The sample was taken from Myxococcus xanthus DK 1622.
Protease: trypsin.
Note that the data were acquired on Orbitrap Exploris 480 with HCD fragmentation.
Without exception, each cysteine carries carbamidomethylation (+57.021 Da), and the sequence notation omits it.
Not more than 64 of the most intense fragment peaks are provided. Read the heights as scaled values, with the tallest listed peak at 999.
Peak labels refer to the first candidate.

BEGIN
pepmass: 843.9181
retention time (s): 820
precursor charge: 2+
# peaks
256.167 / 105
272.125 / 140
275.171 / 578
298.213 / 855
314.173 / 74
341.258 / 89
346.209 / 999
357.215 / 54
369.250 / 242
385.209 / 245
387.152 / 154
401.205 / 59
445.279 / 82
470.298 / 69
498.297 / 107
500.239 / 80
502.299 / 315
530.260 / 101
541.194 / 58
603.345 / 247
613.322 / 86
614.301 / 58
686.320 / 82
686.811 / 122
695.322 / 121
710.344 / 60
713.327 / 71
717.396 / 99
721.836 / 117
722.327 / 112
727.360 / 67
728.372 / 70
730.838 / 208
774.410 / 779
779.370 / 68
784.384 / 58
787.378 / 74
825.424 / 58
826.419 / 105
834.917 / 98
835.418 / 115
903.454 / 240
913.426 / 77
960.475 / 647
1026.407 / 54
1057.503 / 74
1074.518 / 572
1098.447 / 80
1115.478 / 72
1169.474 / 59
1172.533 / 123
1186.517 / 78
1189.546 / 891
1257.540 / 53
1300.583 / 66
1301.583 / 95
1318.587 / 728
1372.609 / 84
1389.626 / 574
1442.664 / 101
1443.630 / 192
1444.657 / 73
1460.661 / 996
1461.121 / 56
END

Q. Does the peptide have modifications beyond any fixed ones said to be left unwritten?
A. No, none.

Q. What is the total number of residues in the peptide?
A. 18 residues in total.

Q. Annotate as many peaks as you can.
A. IAA internal 256.167; AAE internal 272.125; y3 275.171; b3 298.213; a4 341.258; y4 346.209; b4 369.250; IAAE internal 385.209; AAED internal 387.152; y5 445.279; a5 470.298; b5 498.297; y6 502.299; y7 603.345; b6 613.322; y15²⁺ 695.322; y8 717.396; y16-H2O²⁺ 721.836; y16-NH3²⁺ 722.327; b7 727.360; y16²⁺ 730.838; y9 774.410; b8 784.384; y17²⁺ 787.378; parent-H2O²⁺ 834.917; parent-H2O²⁺+i 835.418; y10 903.454; b9 913.426; y11 960.475; y12 1074.518; y13 1189.546; y14-H2O 1300.583; y14-H2O+i 1301.583; y14 1318.587; y15-NH3 1372.609; y15 1389.626; y16-H2O 1442.664; y16-NH3 1443.630; y16 1460.661

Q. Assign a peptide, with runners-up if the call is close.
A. IIAAEDNGEGNTGVAAGK
Est. probability: 99%

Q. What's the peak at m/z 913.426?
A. m/z 913.426 is assigned as b9, that is, the first 9 residues (IIAAEDNGE), charge 1+.